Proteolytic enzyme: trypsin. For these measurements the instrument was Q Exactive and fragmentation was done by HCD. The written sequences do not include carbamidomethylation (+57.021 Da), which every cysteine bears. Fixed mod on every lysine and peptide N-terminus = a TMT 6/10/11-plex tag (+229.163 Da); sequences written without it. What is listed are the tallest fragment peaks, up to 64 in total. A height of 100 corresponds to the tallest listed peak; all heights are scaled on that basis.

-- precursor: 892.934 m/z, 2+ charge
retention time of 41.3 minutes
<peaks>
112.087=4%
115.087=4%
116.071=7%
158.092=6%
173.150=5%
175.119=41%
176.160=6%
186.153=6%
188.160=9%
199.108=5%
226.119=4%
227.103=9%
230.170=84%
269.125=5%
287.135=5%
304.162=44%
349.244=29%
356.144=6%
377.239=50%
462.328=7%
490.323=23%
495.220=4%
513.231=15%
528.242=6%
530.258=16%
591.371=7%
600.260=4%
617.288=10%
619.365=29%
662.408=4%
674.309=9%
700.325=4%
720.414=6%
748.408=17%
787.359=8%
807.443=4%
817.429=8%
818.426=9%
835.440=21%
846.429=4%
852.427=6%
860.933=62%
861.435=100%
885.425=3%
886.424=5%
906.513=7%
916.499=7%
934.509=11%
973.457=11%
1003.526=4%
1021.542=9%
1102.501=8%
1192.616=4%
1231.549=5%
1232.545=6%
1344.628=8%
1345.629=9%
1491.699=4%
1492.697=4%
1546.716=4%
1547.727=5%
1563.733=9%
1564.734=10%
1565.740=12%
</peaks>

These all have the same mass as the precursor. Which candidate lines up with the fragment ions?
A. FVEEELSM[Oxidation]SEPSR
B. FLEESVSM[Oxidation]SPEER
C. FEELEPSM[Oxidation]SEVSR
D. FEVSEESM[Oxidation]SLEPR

Result: B, FLEESVSM[Oxidation]SPEER.

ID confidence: very high, 99%
Annotation:
| m/z | ion |
|---|---|
| 861.435 | parent-CH4SO^2+ 13C |
| 230.170 | whole tag |
| 860.933 | parent-CH4SO^2+ |
| 377.239 | b1 |
| 304.162 | y2 |
| 175.119 | y1 |
| 619.365 | b3 |
| 349.244 | a1 |
| 490.323 | b2 |
| 835.440 | b5 |
| 748.408 | b4 |
| 530.258 | y4 |
| 513.231 | y4-NH3 |
| 973.457 | y9-CH4SO |
| 934.509 | b6 |
| 617.288 | y5 |
| 227.103 | int. PE |
| 1021.542 | b7 |
| 818.426 | b5-H2O 13C |
| 1345.629 | y12-CH4SO 13C |
| 1344.628 | y12-CH4SO |
| 817.429 | b5-H2O |
| 1102.501 | y10-CH4SO |
| 787.359 | y7-CH4SO |
| 916.499 | b6-H2O |
| 906.513 | a6 |
| 462.328 | a2 |
| 591.371 | a3 |
| 158.092 | y1-NH3 |
| 720.414 | a4 |
| 356.144 | int. PEE |
| 1232.545 | y11-CH4SO 13C |
| 287.135 | y2-NH3 |
| 1231.549 | y11-CH4SO |
| 886.424 | y8-CH4SO |
| 199.108 | int. PE-CO |
| 807.443 | a5 |
| 1003.526 | b7-H2O |
| 600.260 | y5-NH3 |
| 112.087 | imm(R-NH3) |
| 700.325 | y6-CH4SO |